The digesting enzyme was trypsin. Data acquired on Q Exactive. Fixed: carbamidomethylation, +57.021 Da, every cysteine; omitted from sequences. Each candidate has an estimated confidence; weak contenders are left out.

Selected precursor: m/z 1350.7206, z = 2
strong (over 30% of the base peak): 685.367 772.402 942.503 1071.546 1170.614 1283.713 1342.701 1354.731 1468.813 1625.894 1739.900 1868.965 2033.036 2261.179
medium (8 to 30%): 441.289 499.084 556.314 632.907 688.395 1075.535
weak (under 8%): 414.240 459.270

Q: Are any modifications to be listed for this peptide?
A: Negative.

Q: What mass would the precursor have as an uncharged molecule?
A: A neutral mass of 2699.427 Da follows from (m/z − 1.00728) × 2.

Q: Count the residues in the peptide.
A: Residues: 25.

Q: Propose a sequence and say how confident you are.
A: {"VNKVDLYENGTIAIVEAVSPELGNR": "almost certain, 99%"}

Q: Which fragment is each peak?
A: 459.27: y(4) | 685.37: y(6) | 772.40: y(7) | 942.50: y(9) | 1071.55: y(10) | 1170.61: y(11) | 1283.71: y(12) | 1354.73: y(13) | 1625.89: y(16) | 1739.90: y(17) | 1868.97: y(18) | 441.29: b(4) | 556.31: b(5) | 1075.54: b(9)